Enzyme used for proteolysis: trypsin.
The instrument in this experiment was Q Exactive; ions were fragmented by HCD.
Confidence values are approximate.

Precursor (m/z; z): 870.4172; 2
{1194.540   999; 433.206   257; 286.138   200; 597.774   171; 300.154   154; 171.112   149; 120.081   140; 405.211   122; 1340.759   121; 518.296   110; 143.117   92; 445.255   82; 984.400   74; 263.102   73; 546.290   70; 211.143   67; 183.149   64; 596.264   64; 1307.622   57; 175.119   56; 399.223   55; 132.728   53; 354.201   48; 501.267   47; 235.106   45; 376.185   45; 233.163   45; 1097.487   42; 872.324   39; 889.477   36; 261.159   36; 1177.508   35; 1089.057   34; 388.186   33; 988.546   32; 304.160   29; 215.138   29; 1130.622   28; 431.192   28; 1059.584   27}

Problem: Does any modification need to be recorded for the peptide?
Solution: Yes. Present: carbamidomethylation on C9.

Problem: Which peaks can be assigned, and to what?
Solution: 175.119 is y1, 304.160 is y2, 596.264 is y4, 984.400 is y7, 1097.487 is y8, 1194.540 is y9, 597.774 is y9(2+), 171.112 is b2, 286.138 is b3, 433.206 is b4, 546.290 is b5, 1307.622 is b11, 1177.508 is y9-17, 143.117 is a2, 405.211 is a4, 518.296 is a5, 183.149 is LP-28 internal, 211.143 is LP internal, 233.163 is FL-28 internal, 235.106 is DF-28 internal, 261.159 is FL internal, 263.102 is DF internal, 376.185 is IDF internal, 120.081 is imm F

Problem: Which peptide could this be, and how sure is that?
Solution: GIDFLPLIC[Carbamidomethyl]DYEER
Posterior probability: 99%

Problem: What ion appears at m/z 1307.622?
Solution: The ion at m/z 1307.622 is b11, corresponding to the first 11 residues (GIDFLPLICDY), charge 1+.

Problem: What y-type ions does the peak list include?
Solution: y1, y2, y4, y7, y8 and y9.

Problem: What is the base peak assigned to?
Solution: That's y9 at m/z 1194.540, in other words the last 9 residues (PLICDYEER), charge 1+.